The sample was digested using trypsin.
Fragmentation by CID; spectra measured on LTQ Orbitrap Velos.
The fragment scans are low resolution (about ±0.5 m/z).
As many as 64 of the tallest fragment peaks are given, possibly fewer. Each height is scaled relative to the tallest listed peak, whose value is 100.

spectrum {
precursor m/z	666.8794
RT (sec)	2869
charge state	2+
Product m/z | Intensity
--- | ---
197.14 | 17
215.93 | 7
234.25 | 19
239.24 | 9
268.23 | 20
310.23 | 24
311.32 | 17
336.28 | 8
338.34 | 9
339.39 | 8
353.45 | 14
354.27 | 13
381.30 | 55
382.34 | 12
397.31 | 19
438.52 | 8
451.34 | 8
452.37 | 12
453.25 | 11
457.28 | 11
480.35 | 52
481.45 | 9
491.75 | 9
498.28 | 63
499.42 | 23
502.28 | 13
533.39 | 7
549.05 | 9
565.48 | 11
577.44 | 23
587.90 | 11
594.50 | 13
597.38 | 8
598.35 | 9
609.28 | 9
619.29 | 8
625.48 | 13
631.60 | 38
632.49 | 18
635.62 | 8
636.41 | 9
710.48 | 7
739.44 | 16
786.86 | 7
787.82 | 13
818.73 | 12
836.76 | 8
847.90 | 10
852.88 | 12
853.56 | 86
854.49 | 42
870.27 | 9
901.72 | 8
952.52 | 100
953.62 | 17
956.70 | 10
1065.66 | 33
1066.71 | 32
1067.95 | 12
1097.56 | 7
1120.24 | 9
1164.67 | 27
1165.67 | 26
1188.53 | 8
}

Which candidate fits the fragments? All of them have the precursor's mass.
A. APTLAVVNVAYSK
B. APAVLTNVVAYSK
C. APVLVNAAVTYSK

Choose C, APVLVNAAVTYSK. Matched b and y ion counts: 4 for A, 7 for B and 15 for C.

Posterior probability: 0.99
Fragment annotation: 234.25 y(2) | 268.23 b(3) | 381.30 b(4) | 382.34 b(4) isotope | 397.31 y(3) | 452.37 a(5) | 480.35 b(5) | 481.45 b(5) isotope | 498.28 y(4) | 499.42 y(4) isotope | 533.39 y(10) 2+ | 577.44 b(6)-NH3 | 594.50 b(6) | 597.38 y(5) | 631.60 y(12) 2+ | 739.44 y(7) | 853.56 y(8) | 854.49 y(8) isotope | 952.52 y(9) | 953.62 y(9) isotope | 1065.66 y(10) | 1164.67 y(11)